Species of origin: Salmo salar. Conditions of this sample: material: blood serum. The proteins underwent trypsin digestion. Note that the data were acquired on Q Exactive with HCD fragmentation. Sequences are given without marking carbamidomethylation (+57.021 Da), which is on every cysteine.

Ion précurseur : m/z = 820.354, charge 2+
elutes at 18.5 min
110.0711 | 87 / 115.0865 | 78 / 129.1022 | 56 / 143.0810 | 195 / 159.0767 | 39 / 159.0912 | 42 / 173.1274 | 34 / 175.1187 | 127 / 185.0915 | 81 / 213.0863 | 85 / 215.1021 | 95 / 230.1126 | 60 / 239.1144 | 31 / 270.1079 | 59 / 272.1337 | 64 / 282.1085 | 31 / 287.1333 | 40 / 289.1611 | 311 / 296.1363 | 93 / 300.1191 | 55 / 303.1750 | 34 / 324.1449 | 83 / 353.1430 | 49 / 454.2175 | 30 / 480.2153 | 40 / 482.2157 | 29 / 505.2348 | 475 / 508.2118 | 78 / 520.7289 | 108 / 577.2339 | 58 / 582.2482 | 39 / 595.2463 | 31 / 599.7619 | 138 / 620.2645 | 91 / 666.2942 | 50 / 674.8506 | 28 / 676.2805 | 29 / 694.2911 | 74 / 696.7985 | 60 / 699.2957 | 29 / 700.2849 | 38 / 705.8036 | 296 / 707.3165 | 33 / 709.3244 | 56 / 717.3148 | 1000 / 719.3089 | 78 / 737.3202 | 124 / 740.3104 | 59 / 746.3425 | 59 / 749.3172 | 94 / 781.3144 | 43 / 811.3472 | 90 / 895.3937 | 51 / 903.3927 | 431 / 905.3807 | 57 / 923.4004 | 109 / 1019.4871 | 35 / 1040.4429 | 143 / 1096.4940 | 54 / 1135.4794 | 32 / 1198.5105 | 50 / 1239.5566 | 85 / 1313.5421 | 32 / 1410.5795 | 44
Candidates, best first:
#1 AASPDGTHWPDSENR (90%)
Formula: C68H98N22O26
Explained intensity: 85%
Bonds covered: 11 of 14
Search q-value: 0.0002
Interpreted peaks: 175.1187 is y1, 289.1611 is y2, 505.2348 is y4, 620.2645 is y5, 717.3148 is y6, 903.3927 is y7, 1040.4429 is y8, 520.7289 is y8(2+), 1198.5105 is y10, 599.7619 is y10(2+), 1313.5421 is y11, 705.8036 is y12(2+), 749.3172 is y13(2+), 143.0810 is b2, 230.1126 is b3, 737.3202 is b8, 923.4004 is b9, 1135.4794 is b11, 676.2805 is b13(2+), 272.1337 is y2-NH3, 699.2957 is y6-H2O, 700.2849 is y6-NH3, 696.7985 is y12-H2O(2+), 740.3104 is y13-H2O(2+), 582.2482 is b7-H2O, 719.3089 is b8-H2O, 905.3807 is b9-H2O, 115.0865 is a2, 709.3244 is a8, 811.3472 is prec-H2O(2+), 159.0767 is int AS, 185.0915 is int SP, 213.0863 is int PD, 239.1144 is int TH, 270.1079 is int PDG, 282.1085 is int SPD-H2O, 296.1363 is int GTH, 300.1191 is int SPD, 324.1449 is int HW, 482.2157 is int GTHW, 508.2118 is int PDGTH, 694.2911 is int PDGTHW, 110.0711 is Imm-H, 159.0912 is Imm-W